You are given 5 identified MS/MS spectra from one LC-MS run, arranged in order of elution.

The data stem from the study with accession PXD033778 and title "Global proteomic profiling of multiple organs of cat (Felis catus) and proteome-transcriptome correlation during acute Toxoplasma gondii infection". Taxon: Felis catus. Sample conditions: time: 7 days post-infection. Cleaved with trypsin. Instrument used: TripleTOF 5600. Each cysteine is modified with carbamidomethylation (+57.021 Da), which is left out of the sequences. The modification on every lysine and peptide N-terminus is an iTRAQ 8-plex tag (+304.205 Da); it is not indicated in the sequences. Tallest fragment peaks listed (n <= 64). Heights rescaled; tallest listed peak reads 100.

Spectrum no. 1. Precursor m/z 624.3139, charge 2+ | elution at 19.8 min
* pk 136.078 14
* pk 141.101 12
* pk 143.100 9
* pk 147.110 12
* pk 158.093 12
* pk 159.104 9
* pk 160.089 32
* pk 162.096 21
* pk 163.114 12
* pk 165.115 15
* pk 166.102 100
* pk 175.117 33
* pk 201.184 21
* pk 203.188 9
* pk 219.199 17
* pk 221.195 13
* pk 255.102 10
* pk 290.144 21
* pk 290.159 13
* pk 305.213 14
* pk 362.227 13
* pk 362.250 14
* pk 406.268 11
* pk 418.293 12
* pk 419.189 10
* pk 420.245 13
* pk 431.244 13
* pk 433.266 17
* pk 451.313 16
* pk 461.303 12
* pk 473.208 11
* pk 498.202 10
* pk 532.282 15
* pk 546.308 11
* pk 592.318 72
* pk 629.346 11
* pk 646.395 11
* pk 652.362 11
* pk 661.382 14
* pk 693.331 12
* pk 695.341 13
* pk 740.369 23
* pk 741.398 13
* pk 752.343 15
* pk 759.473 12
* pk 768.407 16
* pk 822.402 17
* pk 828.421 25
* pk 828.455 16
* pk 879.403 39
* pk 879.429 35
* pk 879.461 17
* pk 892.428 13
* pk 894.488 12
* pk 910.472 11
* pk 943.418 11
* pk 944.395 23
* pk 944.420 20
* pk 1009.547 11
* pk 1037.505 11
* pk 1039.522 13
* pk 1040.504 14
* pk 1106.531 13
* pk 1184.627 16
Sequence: TM[Oxidation]YLEDR
Chance of being right: 90%
Intensity explained: 21%
Neutral mass: 1246.613 Da
Residues whose order the peaks leave open: none
Fragment matches:
* pk 136.078 14 <Y immonium>
* pk 141.101 12 <n/a>
* pk 143.100 9 <n/a>
* pk 147.110 12 <n/a>
* pk 158.093 12 <y1-NH3>
* pk 159.104 9 <n/a>
* pk 160.089 32 <n/a>
* pk 162.096 21 <n/a>
* pk 163.114 12 <n/a>
* pk 165.115 15 <n/a>
* pk 166.102 100 <n/a>
* pk 175.117 33 <y1>
* pk 201.184 21 <n/a>
* pk 203.188 9 <n/a>
* pk 219.199 17 <n/a>
* pk 221.195 13 <n/a>
* pk 255.102 10 <n/a>
* pk 290.144 21 <y2>
* pk 290.159 13 <n/a>
* pk 305.213 14 <cleaved tag>
* pk 362.227 13 <n/a>
* pk 362.250 14 <n/a>
* pk 406.268 11 <b1>
* pk 418.293 12 <n/a>
* pk 419.189 10 <y3>
* pk 420.245 13 <n/a>
* pk 431.244 13 <n/a>
* pk 433.266 17 <n/a>
* pk 451.313 16 <n/a>
* pk 461.303 12 <n/a>
* pk 473.208 11 <n/a>
* pk 498.202 10 <n/a>
* pk 532.282 15 <y4>
* pk 546.308 11 <n/a>
* pk 592.318 72 <parent-CH4SO^2>
* pk 629.346 11 <n/a>
* pk 646.395 11 <n/a>
* pk 652.362 11 <b3-CH4SO>
* pk 661.382 14 <n/a>
* pk 693.331 12 <n/a>
* pk 695.341 13 <y5>
* pk 740.369 23 <n/a>
* pk 741.398 13 <n/a>
* pk 752.343 15 <n/a>
* pk 759.473 12 <n/a>
* pk 768.407 16 <n/a>
* pk 822.402 17 <n/a>
* pk 828.421 25 <n/a>
* pk 828.455 16 <n/a>
* pk 879.403 39 <n/a>
* pk 879.429 35 <n/a>
* pk 879.461 17 <n/a>
* pk 892.428 13 <n/a>
* pk 894.488 12 <b5-CH4SO>
* pk 910.472 11 <n/a>
* pk 943.418 11 <n/a>
* pk 944.395 23 <n/a>
* pk 944.420 20 <n/a>
* pk 1009.547 11 <n/a>
* pk 1037.505 11 <n/a>
* pk 1039.522 13 <n/a>
* pk 1040.504 14 <n/a>
* pk 1106.531 13 <n/a>
* pk 1184.627 16 <n/a>

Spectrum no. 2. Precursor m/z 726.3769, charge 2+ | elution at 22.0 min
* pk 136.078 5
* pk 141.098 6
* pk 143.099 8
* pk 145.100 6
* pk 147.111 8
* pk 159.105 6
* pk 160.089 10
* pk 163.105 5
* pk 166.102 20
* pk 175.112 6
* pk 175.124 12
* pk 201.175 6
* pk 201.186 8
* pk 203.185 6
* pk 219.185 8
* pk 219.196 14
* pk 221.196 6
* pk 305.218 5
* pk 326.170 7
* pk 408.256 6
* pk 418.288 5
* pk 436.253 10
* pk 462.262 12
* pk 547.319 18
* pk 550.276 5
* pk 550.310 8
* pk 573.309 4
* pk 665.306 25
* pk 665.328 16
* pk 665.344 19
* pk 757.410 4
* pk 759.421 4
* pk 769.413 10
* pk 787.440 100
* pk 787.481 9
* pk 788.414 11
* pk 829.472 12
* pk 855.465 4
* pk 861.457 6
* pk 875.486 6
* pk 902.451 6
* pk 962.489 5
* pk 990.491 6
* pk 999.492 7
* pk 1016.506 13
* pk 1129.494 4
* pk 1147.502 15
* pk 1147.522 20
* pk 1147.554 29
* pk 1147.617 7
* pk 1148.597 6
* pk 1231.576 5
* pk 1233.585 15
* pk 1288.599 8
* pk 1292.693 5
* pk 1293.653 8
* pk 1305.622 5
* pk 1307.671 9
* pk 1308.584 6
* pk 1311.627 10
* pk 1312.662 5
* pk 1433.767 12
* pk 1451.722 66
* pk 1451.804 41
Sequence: MNDPVESSLR
Chance of being right: 99%
Intensity explained: 30%
Neutral mass: 1450.739 Da
Residues whose order the peaks leave open: P4-V5, S7-R10
Fragment matches:
* pk 136.078 5 <n/a>
* pk 141.098 6 <n/a>
* pk 143.099 8 <n/a>
* pk 145.100 6 <n/a>
* pk 147.111 8 <n/a>
* pk 159.105 6 <n/a>
* pk 160.089 10 <n/a>
* pk 163.105 5 <n/a>
* pk 166.102 20 <n/a>
* pk 175.112 6 <n/a>
* pk 175.124 12 <n/a>
* pk 201.175 6 <n/a>
* pk 201.186 8 <n/a>
* pk 203.185 6 <n/a>
* pk 219.185 8 <n/a>
* pk 219.196 14 <n/a>
* pk 221.196 6 <n/a>
* pk 305.218 5 <n/a>
* pk 326.170 7 <internal PVE>
* pk 408.256 6 <a1>
* pk 418.288 5 <n/a>
* pk 436.253 10 <b1>
* pk 462.262 12 <y4>
* pk 547.319 18 <n/a>
* pk 550.276 5 <n/a>
* pk 550.310 8 <n/a>
* pk 573.309 4 <y5-H2O>
* pk 665.306 25 <n/a>
* pk 665.328 16 <b3>
* pk 665.344 19 <n/a>
* pk 757.410 4 <n/a>
* pk 759.421 4 <n/a>
* pk 769.413 10 <y7-H2O>
* pk 787.440 100 <y7>
* pk 787.481 9 <n/a>
* pk 788.414 11 <n/a>
* pk 829.472 12 <n/a>
* pk 855.465 4 <n/a>
* pk 861.457 6 <b5>
* pk 875.486 6 <n/a>
* pk 902.451 6 <y8>
* pk 962.489 5 <n/a>
* pk 990.491 6 <b6>
* pk 999.492 7 <y9-NH3>
* pk 1016.506 13 <y9>
* pk 1129.494 4 <n/a>
* pk 1147.502 15 <n/a>
* pk 1147.522 20 <b8-NH3>
* pk 1147.554 29 <n/a>
* pk 1147.617 7 <n/a>
* pk 1148.597 6 <n/a>
* pk 1231.576 5 <n/a>
* pk 1233.585 15 <n/a>
* pk 1288.599 8 <n/a>
* pk 1292.693 5 <n/a>
* pk 1293.653 8 <n/a>
* pk 1305.622 5 <n/a>
* pk 1307.671 9 <n/a>
* pk 1308.584 6 <n/a>
* pk 1311.627 10 <n/a>
* pk 1312.662 5 <n/a>
* pk 1433.767 12 <n/a>
* pk 1451.722 66 <n/a>
* pk 1451.804 41 <n/a>

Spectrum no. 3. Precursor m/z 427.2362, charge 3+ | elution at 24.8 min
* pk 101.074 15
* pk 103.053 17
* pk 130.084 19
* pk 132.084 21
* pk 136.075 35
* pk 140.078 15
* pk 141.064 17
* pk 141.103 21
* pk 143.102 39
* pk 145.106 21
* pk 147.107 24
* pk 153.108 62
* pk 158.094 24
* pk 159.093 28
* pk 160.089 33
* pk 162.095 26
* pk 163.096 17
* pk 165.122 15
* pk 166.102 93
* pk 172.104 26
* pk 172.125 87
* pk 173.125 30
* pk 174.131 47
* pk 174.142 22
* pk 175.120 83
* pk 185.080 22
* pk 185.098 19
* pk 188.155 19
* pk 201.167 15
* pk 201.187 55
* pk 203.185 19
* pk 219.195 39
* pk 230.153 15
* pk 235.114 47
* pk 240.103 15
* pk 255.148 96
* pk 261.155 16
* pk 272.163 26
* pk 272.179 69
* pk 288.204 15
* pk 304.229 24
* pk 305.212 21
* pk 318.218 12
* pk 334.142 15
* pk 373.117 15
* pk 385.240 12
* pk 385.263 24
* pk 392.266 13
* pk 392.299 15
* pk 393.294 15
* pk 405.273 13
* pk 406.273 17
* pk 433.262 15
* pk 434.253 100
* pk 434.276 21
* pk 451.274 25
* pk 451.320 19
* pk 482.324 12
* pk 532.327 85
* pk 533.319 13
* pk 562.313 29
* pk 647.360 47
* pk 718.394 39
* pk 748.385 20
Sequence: EQADFLPR
Chance of being right: 99%
Intensity explained: 29%
Neutral mass: 1278.687 Da
Residues whose order the peaks leave open: L6-P7
Fragment matches:
* pk 101.074 15 <n/a>
* pk 103.053 17 <n/a>
* pk 130.084 19 <n/a>
* pk 132.084 21 <n/a>
* pk 136.075 35 <n/a>
* pk 140.078 15 <n/a>
* pk 141.064 17 <n/a>
* pk 141.103 21 <n/a>
* pk 143.102 39 <n/a>
* pk 145.106 21 <n/a>
* pk 147.107 24 <n/a>
* pk 153.108 62 <n/a>
* pk 158.094 24 <y1-NH3>
* pk 159.093 28 <n/a>
* pk 160.089 33 <n/a>
* pk 162.095 26 <n/a>
* pk 163.096 17 <n/a>
* pk 165.122 15 <n/a>
* pk 166.102 93 <n/a>
* pk 172.104 26 <n/a>
* pk 172.125 87 <n/a>
* pk 173.125 30 <n/a>
* pk 174.131 47 <n/a>
* pk 174.142 22 <n/a>
* pk 175.120 83 <y1>
* pk 185.080 22 <n/a>
* pk 185.098 19 <n/a>
* pk 188.155 19 <n/a>
* pk 201.167 15 <n/a>
* pk 201.187 55 <n/a>
* pk 203.185 19 <n/a>
* pk 219.195 39 <n/a>
* pk 230.153 15 <n/a>
* pk 235.114 47 <n/a>
* pk 240.103 15 <n/a>
* pk 255.148 96 <y2-NH3>
* pk 261.155 16 <n/a>
* pk 272.163 26 <n/a>
* pk 272.179 69 <n/a>
* pk 288.204 15 <n/a>
* pk 304.229 24 <n/a>
* pk 305.212 21 <n/a>
* pk 318.218 12 <n/a>
* pk 334.142 15 <internal ADF>
* pk 373.117 15 <n/a>
* pk 385.240 12 <n/a>
* pk 385.263 24 <y3>
* pk 392.266 13 <n/a>
* pk 392.299 15 <n/a>
* pk 393.294 15 <n/a>
* pk 405.273 13 <n/a>
* pk 406.273 17 <n/a>
* pk 433.262 15 <n/a>
* pk 434.253 100 <b1>
* pk 434.276 21 <n/a>
* pk 451.274 25 <n/a>
* pk 451.320 19 <n/a>
* pk 482.324 12 <n/a>
* pk 532.327 85 <y4>
* pk 533.319 13 <n/a>
* pk 562.313 29 <b2>
* pk 647.360 47 <y5>
* pk 718.394 39 <y6>
* pk 748.385 20 <b4>

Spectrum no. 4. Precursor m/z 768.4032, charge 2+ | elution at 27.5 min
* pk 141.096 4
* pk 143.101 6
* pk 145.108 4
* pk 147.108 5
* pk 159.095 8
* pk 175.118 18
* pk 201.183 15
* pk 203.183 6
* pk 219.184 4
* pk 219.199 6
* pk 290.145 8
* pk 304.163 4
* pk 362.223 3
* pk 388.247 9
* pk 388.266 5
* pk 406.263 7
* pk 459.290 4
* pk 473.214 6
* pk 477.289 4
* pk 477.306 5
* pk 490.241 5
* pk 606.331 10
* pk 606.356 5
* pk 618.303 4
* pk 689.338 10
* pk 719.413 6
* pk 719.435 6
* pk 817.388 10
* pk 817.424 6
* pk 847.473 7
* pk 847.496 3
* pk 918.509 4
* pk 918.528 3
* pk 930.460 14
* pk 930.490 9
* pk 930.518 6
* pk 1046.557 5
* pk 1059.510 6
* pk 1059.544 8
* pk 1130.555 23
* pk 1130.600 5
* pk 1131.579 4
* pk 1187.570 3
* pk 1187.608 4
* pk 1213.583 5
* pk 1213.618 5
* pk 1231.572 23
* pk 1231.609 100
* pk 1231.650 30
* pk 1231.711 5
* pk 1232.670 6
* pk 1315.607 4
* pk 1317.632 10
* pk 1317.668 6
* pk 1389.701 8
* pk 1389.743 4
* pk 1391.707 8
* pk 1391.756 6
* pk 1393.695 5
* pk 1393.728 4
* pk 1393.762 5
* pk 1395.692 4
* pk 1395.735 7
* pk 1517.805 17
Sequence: TAELQAQWER
Chance of being right: 99%
Intensity explained: 25%
Neutral mass: 1534.792 Da
Residues whose order the peaks leave open: none
Fragment matches:
* pk 141.096 4 <n/a>
* pk 143.101 6 <n/a>
* pk 145.108 4 <n/a>
* pk 147.108 5 <n/a>
* pk 159.095 8 <n/a>
* pk 175.118 18 <y1>
* pk 201.183 15 <n/a>
* pk 203.183 6 <n/a>
* pk 219.184 4 <n/a>
* pk 219.199 6 <n/a>
* pk 290.145 8 <n/a>
* pk 304.163 4 <y2>
* pk 362.223 3 <n/a>
* pk 388.247 9 <n/a>
* pk 388.266 5 <n/a>
* pk 406.263 7 <b1>
* pk 459.290 4 <b2-H2O>
* pk 473.214 6 <y3-NH3>
* pk 477.289 4 <n/a>
* pk 477.306 5 <b2>
* pk 490.241 5 <y3>
* pk 606.331 10 <b3>
* pk 606.356 5 <n/a>
* pk 618.303 4 <y4>
* pk 689.338 10 <y5>
* pk 719.413 6 <b4>
* pk 719.435 6 <n/a>
* pk 817.388 10 <y6>
* pk 817.424 6 <n/a>
* pk 847.473 7 <b5>
* pk 847.496 3 <n/a>
* pk 918.509 4 <n/a>
* pk 918.528 3 <b6>
* pk 930.460 14 <n/a>
* pk 930.490 9 <y7>
* pk 930.518 6 <n/a>
* pk 1046.557 5 <n/a>
* pk 1059.510 6 <y8>
* pk 1059.544 8 <n/a>
* pk 1130.555 23 <y9>
* pk 1130.600 5 <n/a>
* pk 1131.579 4 <n/a>
* pk 1187.570 3 <n/a>
* pk 1187.608 4 <n/a>
* pk 1213.583 5 <n/a>
* pk 1213.618 5 <n/a>
* pk 1231.572 23 <n/a>
* pk 1231.609 100 <n/a>
* pk 1231.650 30 <n/a>
* pk 1231.711 5 <n/a>
* pk 1232.670 6 <b8>
* pk 1315.607 4 <n/a>
* pk 1317.632 10 <n/a>
* pk 1317.668 6 <n/a>
* pk 1389.701 8 <n/a>
* pk 1389.743 4 <n/a>
* pk 1391.707 8 <n/a>
* pk 1391.756 6 <n/a>
* pk 1393.695 5 <n/a>
* pk 1393.728 4 <n/a>
* pk 1393.762 5 <n/a>
* pk 1395.692 4 <n/a>
* pk 1395.735 7 <n/a>
* pk 1517.805 17 <n/a>

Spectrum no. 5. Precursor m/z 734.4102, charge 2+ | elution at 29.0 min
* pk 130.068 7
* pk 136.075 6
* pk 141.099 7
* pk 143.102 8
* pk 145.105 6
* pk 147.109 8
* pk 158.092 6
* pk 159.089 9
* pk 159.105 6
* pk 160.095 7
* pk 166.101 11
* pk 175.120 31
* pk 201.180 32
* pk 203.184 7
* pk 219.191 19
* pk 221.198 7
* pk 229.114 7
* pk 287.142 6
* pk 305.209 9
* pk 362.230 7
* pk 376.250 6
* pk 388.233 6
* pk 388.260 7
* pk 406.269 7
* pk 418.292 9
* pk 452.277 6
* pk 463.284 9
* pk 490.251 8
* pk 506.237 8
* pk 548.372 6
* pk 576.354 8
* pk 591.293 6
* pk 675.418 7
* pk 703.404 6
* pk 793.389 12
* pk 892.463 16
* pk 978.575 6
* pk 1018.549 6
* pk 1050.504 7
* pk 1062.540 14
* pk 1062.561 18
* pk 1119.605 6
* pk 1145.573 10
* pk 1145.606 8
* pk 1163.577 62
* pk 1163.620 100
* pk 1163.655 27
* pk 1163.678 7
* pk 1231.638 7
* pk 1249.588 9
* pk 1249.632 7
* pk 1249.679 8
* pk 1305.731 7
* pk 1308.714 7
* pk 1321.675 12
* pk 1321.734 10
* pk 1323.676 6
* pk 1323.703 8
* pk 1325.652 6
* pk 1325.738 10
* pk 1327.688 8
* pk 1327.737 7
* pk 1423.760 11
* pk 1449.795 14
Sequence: TGLVTTTWER
Chance of being right: 99%
Intensity explained: 19%
Neutral mass: 1466.806 Da
Residues whose order the peaks leave open: W8-E9
Fragment matches:
* pk 130.068 7 <n/a>
* pk 136.075 6 <n/a>
* pk 141.099 7 <n/a>
* pk 143.102 8 <n/a>
* pk 145.105 6 <n/a>
* pk 147.109 8 <n/a>
* pk 158.092 6 <y1-NH3>
* pk 159.089 9 <W immonium>
* pk 159.105 6 <n/a>
* pk 160.095 7 <n/a>
* pk 166.101 11 <n/a>
* pk 175.120 31 <y1>
* pk 201.180 32 <n/a>
* pk 203.184 7 <n/a>
* pk 219.191 19 <n/a>
* pk 221.198 7 <n/a>
* pk 229.114 7 <n/a>
* pk 287.142 6 <y2-NH3>
* pk 305.209 9 <n/a>
* pk 362.230 7 <n/a>
* pk 376.250 6 <n/a>
* pk 388.233 6 <n/a>
* pk 388.260 7 <n/a>
* pk 406.269 7 <b1>
* pk 418.292 9 <n/a>
* pk 452.277 6 <n/a>
* pk 463.284 9 <b2>
* pk 490.251 8 <y3>
* pk 506.237 8 <n/a>
* pk 548.372 6 <a3>
* pk 576.354 8 <n/a>
* pk 591.293 6 <y4>
* pk 675.418 7 <n/a>
* pk 703.404 6 <n/a>
* pk 793.389 12 <y6>
* pk 892.463 16 <y7>
* pk 978.575 6 <b7>
* pk 1018.549 6 <n/a>
* pk 1050.504 7 <n/a>
* pk 1062.540 14 <n/a>
* pk 1062.561 18 <y9>
* pk 1119.605 6 <n/a>
* pk 1145.573 10 <n/a>
* pk 1145.606 8 <n/a>
* pk 1163.577 62 <n/a>
* pk 1163.620 100 <n/a>
* pk 1163.655 27 <n/a>
* pk 1163.678 7 <n/a>
* pk 1231.638 7 <n/a>
* pk 1249.588 9 <n/a>
* pk 1249.632 7 <n/a>
* pk 1249.679 8 <n/a>
* pk 1305.731 7 <n/a>
* pk 1308.714 7 <n/a>
* pk 1321.675 12 <n/a>
* pk 1321.734 10 <n/a>
* pk 1323.676 6 <n/a>
* pk 1323.703 8 <n/a>
* pk 1325.652 6 <n/a>
* pk 1325.738 10 <n/a>
* pk 1327.688 8 <n/a>
* pk 1327.737 7 <n/a>
* pk 1423.760 11 <n/a>
* pk 1449.795 14 <n/a>